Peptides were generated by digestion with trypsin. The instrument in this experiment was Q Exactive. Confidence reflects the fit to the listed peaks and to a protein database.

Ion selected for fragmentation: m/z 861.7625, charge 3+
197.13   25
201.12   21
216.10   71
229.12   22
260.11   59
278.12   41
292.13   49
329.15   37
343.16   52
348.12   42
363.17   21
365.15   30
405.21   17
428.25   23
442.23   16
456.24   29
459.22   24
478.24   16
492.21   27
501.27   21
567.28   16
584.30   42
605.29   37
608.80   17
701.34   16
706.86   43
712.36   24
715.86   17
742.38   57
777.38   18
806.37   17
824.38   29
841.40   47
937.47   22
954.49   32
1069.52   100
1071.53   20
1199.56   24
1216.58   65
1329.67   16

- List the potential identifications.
  LDNLQQEIDFLTALYQAELSQM, 99%

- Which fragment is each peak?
  m/z 278.12: y2
m/z 365.15: y3
m/z 478.24: y4
m/z 806.37: y7
m/z 229.12: b2
m/z 343.16: b3
m/z 456.24: b4
m/z 584.30: b5
m/z 712.36: b6
m/z 841.40: b7
m/z 954.49: b8
m/z 1069.52: b9
m/z 1216.58: b10
m/z 1329.67: b11
m/z 260.11: y2-18
m/z 348.12: y3-17
m/z 567.28: b5-17
m/z 824.38: b7-17
m/z 937.47: b8-17
m/z 1199.56: b10-17
m/z 201.12: a2
m/z 428.25: a4
m/z 216.10: internal SQ
m/z 292.13: internal YQ
m/z 329.15: internal QAE
m/z 363.17: internal YQA
m/z 405.21: internal LYQ
m/z 442.23: internal QAEL
m/z 492.21: internal YQAE

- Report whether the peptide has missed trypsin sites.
  None present.